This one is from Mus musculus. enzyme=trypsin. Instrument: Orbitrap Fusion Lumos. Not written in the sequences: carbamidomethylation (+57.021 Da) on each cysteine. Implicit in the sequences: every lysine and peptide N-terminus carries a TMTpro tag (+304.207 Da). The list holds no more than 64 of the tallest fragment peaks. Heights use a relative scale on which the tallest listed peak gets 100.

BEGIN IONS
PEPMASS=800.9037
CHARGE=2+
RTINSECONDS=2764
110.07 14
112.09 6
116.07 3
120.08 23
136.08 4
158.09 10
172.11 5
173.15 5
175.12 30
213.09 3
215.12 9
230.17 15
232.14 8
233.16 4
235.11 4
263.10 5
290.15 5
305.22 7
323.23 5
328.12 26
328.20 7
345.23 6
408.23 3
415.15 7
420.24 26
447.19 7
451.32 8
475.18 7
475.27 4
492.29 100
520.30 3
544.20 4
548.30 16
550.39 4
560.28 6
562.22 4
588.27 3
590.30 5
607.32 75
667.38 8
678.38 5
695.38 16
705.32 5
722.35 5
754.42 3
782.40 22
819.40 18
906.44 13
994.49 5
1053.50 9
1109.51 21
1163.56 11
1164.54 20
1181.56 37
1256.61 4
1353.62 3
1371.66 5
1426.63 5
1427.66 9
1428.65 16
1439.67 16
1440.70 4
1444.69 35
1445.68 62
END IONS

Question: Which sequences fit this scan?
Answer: DQFSPDDFLGR, confident, 99%

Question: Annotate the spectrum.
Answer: 175.12 y1; 232.14 y2; 345.23 y3; 492.29 y4; 607.32 y5; 722.35 y6; 819.40 y7; 906.44 y8; 1053.50 y9; 1181.56 y10; 420.24 b1; 548.30 b2; 695.38 b3; 782.40 b4; 994.49 b6; 1109.51 b7; 158.09 y1-NH3; 215.12 y2-NH3; 328.20 y3-NH3; 475.27 y4-NH3; 590.30 y5-NH3; 705.32 y6-NH3; 1163.56 y10-H2O; 1164.54 y10-NH3; 520.30 a2; 667.38 a3; 213.09 int PD; 235.11 int FS; 263.10 int DF; 328.12 int PDD; 415.15 int SPDD; 447.19 int FSPD; 475.18 int PDDF; 588.27 int PDDFL; 112.09 immonium R-NH3; 120.08 immonium F; 305.22 intact tag

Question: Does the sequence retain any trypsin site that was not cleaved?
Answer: None were missed.

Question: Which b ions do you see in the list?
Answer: b1, b2, b3, b4, b6 and b7.

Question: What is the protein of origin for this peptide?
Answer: Intersectin-1 (Itsn1, Q9Z0R4), residues 1660 to 1670; the same sequence is also encoded elsewhere (other genes: 2).

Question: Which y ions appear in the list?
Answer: y1, y2, y3, y4, y5, y6, y7, y8, y9 and y10.